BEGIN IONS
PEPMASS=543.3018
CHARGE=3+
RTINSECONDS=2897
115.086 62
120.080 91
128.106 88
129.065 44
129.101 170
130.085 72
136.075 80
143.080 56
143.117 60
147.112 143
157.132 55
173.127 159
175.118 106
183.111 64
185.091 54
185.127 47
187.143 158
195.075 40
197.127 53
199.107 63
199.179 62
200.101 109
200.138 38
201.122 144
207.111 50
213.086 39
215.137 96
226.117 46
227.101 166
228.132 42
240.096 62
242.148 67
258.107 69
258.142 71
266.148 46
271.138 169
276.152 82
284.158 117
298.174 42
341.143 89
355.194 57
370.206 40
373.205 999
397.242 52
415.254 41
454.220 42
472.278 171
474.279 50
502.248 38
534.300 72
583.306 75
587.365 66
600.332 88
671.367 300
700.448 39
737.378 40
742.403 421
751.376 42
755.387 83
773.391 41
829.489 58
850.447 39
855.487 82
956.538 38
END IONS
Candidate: VTTLQETLAAQVPEK (near certain)
Modified residues: none
Error: +0.4 ppm
Share of listed intensity explained: 77%
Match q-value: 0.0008
Source protein: Uncharacterized protein (PTTT1_LOCUS31350, A0A8J9T8W3)
Location: 19-33
Organism: Phaeodactylum tricornutum
Measured neutral mass: 1626.884 Da
Matched peaks:
m/z 115.086: AA-CO internal
m/z 129.101: y1-H2O
m/z 130.085: y1-NH3
m/z 143.080: AA internal
m/z 147.112: y1
m/z 157.132: LA-CO internal
m/z 173.127: a2
m/z 183.111: b2-H2O
m/z 185.127: LA internal
m/z 187.143: TL-CO internal
m/z 197.127: VP internal
m/z 199.107: PE-CO internal
m/z 200.101: AQ internal
m/z 200.138: QV-CO internal
m/z 201.122: b2
m/z 215.137: TL internal
m/z 227.101: PE internal
m/z 228.132: QV internal
m/z 240.096: QE-H2O internal
m/z 242.148: LQ internal
m/z 258.107: QE internal
m/z 258.142: y2-H2O
m/z 271.138: AAQ internal
m/z 276.152: y2
m/z 284.158: b3-H2O
m/z 355.194: y3-H2O
m/z 370.206: AAQV internal
m/z 373.205: y3
m/z 397.242: b4-H2O
m/z 415.254: b4
m/z 472.278: y4
m/z 583.306: y5-NH3
m/z 600.332: y5
m/z 671.367: y6
m/z 742.403: y7
m/z 755.387: b7-H2O
m/z 773.391: b7
m/z 855.487: y8
m/z 956.538: y9

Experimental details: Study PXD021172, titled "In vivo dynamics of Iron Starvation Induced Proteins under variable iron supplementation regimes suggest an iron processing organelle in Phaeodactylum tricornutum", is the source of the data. Sample species: Phaeodactylum tricornutum. Sample details: material: cells. The digesting enzyme was trypsin. Measurements were performed with Q Exactive Plus as the instrument.